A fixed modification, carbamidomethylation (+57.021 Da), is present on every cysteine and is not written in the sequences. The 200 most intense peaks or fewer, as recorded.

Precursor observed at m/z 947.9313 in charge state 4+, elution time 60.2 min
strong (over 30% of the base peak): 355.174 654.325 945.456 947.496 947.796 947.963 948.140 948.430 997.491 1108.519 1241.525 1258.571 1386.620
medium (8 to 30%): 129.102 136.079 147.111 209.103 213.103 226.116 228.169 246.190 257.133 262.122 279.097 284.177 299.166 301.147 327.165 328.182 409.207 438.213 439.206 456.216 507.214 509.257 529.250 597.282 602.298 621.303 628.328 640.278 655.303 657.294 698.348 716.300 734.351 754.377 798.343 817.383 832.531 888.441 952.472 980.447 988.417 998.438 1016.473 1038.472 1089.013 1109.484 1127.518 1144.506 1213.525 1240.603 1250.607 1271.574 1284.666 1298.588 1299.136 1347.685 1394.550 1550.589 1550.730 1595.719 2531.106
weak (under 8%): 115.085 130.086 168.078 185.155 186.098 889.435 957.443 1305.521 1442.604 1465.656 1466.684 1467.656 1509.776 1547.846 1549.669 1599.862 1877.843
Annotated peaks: 147.111 (y1+); 284.177 (y2+); 654.325 (y6+); 817.383 (y7+); 409.207 (y7++); 888.441 (y8+); 945.456 (y9+); 1108.519 (y10+); 1271.574 (y11+); 1386.620 (y12+); 1549.669 (y13+); 1038.472 (y18++); 1089.013 (y19++); 2531.106 (y22+); 754.377 (b6+); 1258.571 (b10+); 129.102 (y1-H2O+); 130.086 (y1-NH3+); 1144.506 (y20-H2O++); 168.078 (b2-H2O+); 640.278 (b5-NH3+); 980.447 (b8-NH3+); 1127.518 (b9-NH3+); 1241.525 (b10-NH3+); 1465.656 (b12-H2O+); 1466.684 (b12-NH3+); 1595.719 (b13-NH3+); 798.343 (b13-NH3++); 209.103 (AH internal); 279.097 (DY internal); 529.250 (GWER internal); 655.303 (PQETAQ internal)
Candidate peptides:
- QGWERPGWFNPQETAQVLDYDYYGAYGNQAHK, probability 90%
Chemical formula: C173H234N46O52
Monoisotopic mass: 3787.7080 Da
Explained intensity: 45%
Cleavages seen: 14 of 31
Precursor neutral mass: 3787.696 Da
Residues the ladder does not order: Q1-P6, G7-N10, P11-E13, A15-D19, G27-A30

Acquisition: Proteolysis: trypsin.